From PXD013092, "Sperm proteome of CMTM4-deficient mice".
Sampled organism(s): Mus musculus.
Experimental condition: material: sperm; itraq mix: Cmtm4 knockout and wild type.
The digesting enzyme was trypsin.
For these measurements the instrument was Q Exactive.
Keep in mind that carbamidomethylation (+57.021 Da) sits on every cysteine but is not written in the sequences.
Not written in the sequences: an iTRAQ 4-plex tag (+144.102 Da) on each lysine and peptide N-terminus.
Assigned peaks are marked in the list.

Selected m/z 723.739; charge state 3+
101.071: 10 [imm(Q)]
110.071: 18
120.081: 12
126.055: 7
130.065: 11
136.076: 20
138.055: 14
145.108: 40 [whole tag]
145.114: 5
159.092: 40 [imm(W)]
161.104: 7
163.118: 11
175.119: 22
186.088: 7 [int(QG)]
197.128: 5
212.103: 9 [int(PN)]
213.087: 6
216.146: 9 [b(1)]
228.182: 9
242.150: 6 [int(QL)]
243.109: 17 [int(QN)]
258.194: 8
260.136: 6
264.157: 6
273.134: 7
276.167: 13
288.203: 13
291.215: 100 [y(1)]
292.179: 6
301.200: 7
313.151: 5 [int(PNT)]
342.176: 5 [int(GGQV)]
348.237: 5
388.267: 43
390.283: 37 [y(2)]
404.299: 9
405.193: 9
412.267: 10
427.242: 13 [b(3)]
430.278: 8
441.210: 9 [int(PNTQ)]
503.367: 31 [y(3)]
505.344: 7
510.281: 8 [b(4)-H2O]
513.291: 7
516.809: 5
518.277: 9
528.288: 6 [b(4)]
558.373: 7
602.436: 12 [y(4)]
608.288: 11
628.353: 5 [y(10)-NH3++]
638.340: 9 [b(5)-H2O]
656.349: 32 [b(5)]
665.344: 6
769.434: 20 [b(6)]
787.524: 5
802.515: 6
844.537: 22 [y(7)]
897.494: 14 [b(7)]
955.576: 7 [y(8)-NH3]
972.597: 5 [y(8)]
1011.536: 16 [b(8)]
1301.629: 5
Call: APNTQLQNWQGGQVLVK
Reliability: almost certain
Formula: C91[13C]6H157N27[15N]2O27 | Bond coverage: 13 of 16 | Protein's organism: Mus musculus | Neutral mass: 2168.195 Da | Order not shown by the fragments: P2-N3, G11-Q13